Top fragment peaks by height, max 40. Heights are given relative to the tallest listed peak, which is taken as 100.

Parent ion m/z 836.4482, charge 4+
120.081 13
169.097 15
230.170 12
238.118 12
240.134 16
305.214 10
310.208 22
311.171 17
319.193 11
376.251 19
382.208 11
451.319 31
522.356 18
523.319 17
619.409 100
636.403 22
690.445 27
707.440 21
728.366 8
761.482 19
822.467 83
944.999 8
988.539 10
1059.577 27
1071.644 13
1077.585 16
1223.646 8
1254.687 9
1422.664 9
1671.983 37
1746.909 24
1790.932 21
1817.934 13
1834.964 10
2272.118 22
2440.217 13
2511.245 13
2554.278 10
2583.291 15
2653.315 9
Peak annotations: none made
Suggested sequence: not identified

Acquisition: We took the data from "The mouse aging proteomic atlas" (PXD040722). organism=Mus musculus. Proteomic atlas of aging across eight mouse tissues (aorta, brain, heart, kidney, liver, lung, gastrocnemius muscle, abdominal skin) from male mice aged 6, 15, 24 and 30 months, with 4 biological replicates per age. Whole-tissue lysates and, for five tissues, a low-soluble protein-enriched fraction were analysed with TMT16plex labelling, so each multiplexed run combines all ages. The sample: strain: C57BL/6J; genotype: wild type; mixed in run: ages 6, 15, 24 and 30 months. Digest: trypsin. Instrument = Orbitrap Fusion Lumos.